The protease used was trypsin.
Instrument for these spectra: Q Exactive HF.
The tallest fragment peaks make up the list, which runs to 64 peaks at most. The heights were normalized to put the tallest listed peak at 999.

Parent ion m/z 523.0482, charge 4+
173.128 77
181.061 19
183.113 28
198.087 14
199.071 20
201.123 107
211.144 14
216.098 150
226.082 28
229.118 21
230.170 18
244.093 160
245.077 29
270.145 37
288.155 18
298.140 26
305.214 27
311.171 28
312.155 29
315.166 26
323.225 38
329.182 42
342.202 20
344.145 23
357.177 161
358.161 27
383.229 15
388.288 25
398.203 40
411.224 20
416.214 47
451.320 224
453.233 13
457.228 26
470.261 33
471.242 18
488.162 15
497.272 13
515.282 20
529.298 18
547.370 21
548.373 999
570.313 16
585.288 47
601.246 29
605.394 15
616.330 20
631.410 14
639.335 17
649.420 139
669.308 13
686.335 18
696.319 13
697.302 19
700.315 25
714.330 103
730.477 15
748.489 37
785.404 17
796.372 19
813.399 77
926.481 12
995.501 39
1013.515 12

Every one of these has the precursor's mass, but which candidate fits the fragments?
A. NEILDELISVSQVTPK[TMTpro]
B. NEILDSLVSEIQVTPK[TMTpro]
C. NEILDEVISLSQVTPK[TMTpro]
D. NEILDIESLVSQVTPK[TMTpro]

(C)
Ion matches (b and y): 9 for A, 9 for B, 12 for C and 8 for D.

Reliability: 99%
Assigned peaks: 173.128 internal IS-CO, 183.113 internal IS-H2O, 201.123 internal IS, 216.098 a2, 226.082 b2-H2O, 229.118 internal LD, 244.093 b2, 245.077 internal DE, 270.145 internal SLS-H2O, 288.155 internal SLS, 305.214 intact tag, 315.166 internal SQV, 329.182 a3, 342.202 internal ILD, 344.145 internal DEV, 357.177 b3, 358.161 internal LDE, 416.214 internal SLSQ, 451.320 y1, 453.233 b4-NH3, 457.228 internal LDEV, 470.261 b4, 471.242 internal EILD, 548.373 y2, 585.288 b5, 631.410 y3-H2O, 649.420 y3, 686.335 a6, 696.319 b6-H2O, 697.302 b6-NH3, 714.330 b6, 730.477 y4-H2O, 748.489 y4, 785.404 a7, 796.372 b7-NH3, 813.399 b7, 926.481 b8, 995.501 b9-H2O, 1013.515 b9